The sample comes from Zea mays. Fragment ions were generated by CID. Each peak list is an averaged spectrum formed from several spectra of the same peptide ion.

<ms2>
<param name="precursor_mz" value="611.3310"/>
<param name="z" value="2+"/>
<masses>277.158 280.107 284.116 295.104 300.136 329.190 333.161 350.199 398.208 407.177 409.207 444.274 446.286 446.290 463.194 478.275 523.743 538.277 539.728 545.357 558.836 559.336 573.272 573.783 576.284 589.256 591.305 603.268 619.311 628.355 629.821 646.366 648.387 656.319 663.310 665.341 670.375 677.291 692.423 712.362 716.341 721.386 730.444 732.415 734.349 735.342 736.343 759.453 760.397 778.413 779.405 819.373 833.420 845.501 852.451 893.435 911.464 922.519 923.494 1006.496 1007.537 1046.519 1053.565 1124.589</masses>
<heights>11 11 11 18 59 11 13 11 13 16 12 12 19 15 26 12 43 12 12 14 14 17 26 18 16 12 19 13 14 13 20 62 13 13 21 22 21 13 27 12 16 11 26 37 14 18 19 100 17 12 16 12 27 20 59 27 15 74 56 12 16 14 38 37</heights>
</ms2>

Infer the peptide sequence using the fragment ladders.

With a charge of 2+, the precursor at m/z 611.3310 amounts to 1220.647 Da as a neutral molecule.

y series, read from the C-terminus, beginning at water plus a proton (19.018):
y? 559.336: +540.318 = a gap (residues unknown)
y? 646.366: +87.030 = S
y? 759.453: +113.087 = L/I
y? 922.519: +163.066 = Y
y? 1053.565: +131.046 = M
y? 1124.589: +71.024 = A
Intact peptide (MH+) less the final y ion: 97.07 = P

Take a proton (1.007) as the start and read the b series from the N-terminus:
b? 300.136: +299.129 = a gap (residues unknown)
b? 463.194: +163.058 = Y
b? 576.284: +113.090 = L/I
b? 663.310: +87.026 = S
b? 734.349: +71.039 = A
b? 833.420: +99.071 = V
Difference between MH+ less water and the last b ion: 370.22 = a gap (residues unknown)

These steps get as far as PAMYLSAV<gap 370.22>, leaving the gaps open. Mass does not tell L from I, so L stands for either.

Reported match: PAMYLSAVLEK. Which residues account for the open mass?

The gap of 370.22 is LEK, calculated 370.222.
The peptide's calculated mass is 1220.647 Da.

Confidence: 0.99
Marked peaks: 759.453 is y7 | 922.519 is y8 | 646.366 is y6 | 300.136 is b3 | 1053.565 is y9 | 1124.589 is y10 | 833.420 is b8 | 463.194 is b4 | 663.310 is b6 | 559.336 is y5 | 576.284 is b5 | 716.341 is b7-H2O | 734.349 is b7 | 628.355 is y6-H2O